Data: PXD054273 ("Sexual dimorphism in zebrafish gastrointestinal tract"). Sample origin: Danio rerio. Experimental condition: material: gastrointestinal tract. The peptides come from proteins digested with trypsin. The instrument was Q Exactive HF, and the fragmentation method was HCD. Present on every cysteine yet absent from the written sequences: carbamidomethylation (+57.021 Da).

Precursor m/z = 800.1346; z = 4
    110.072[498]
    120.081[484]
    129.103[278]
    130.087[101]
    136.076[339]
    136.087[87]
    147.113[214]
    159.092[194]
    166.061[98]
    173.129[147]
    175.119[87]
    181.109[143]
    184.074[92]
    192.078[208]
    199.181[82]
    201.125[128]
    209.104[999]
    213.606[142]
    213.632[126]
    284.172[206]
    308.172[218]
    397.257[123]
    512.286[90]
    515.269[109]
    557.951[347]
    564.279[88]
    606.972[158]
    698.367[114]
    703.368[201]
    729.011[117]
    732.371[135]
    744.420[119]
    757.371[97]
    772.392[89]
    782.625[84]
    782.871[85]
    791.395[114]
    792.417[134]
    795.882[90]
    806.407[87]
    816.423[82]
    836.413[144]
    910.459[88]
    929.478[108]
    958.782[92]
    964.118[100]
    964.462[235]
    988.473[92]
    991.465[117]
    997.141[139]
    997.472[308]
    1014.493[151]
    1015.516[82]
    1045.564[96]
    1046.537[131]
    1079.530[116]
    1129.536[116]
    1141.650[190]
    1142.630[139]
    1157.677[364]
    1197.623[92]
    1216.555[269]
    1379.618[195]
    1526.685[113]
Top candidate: AHVN[Deamidated]GETVVRPLMHEFYSDSQTWDIHK 0.80
Fragment assignments: 110.072 (immonium H), 120.081 (immonium F), 129.103 (y1-H2O), 130.087 (y1-NH3), 136.076 (immonium Y), 147.113 (y1), 159.092 (immonium W), 173.129 (internal-TV-CO), 181.109 (a2), 201.125 (internal-TV), 209.104 (b2), 284.172 (y2), 308.172 (b3), 397.257 (y3), 512.286 (y4), 557.951 (b15+++), 606.972 (b16+++), 698.367 (y5), 703.368 (b13++), 795.882 (parent-NH3++++), 836.413 (b15++), 910.459 (y7-NH3), 964.118 (y24+++), 991.465 (b17++), 997.141 (y25+++), 997.472 (y8-NH3), 1014.493 (y8), 1046.537 (b10-H2O), 1129.536 (y9), 1216.555 (y10), 1379.618 (y11), 1526.685 (y12)